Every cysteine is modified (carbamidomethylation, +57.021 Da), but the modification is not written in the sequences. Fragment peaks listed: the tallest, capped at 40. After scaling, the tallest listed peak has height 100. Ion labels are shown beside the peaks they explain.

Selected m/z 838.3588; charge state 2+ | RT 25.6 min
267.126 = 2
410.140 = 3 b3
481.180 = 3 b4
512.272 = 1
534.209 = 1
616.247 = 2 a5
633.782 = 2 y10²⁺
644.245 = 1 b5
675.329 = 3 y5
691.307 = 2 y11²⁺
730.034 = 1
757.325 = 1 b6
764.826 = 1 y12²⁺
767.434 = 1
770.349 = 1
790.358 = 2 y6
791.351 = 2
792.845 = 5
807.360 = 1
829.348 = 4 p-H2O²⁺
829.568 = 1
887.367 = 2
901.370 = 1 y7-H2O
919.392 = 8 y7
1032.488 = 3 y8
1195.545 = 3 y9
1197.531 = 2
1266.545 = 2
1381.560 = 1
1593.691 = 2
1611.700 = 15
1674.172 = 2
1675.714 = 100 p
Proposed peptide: M(+15.99)FDAYLEDYEHAR [99%]
Modifications: oxidation on M1
Elemental formula: C74H102N18O25S
Precursor error: +2.8 ppm
Intensity explained: 76%
Backbone bonds with an ion: 8 of 12
Observed mass: 1674.703 Da
Residues whose order the peaks leave open: Y9-R13

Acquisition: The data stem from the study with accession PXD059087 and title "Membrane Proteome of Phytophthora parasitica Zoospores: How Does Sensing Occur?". Origin (species): Phytophthora nicotianae. Sample conditions: material: zoospore flagella membrane fraction; time: zoospore stage; medium: V8 liquid medium, then 2% water agar for 7 days, zoospores released in water; extract: membrane-enriched (Mem-PER), SDS-PAGE gel band in-gel tryptic digest. Protease: trypsin. Acquisition instrument: timsTOF Pro.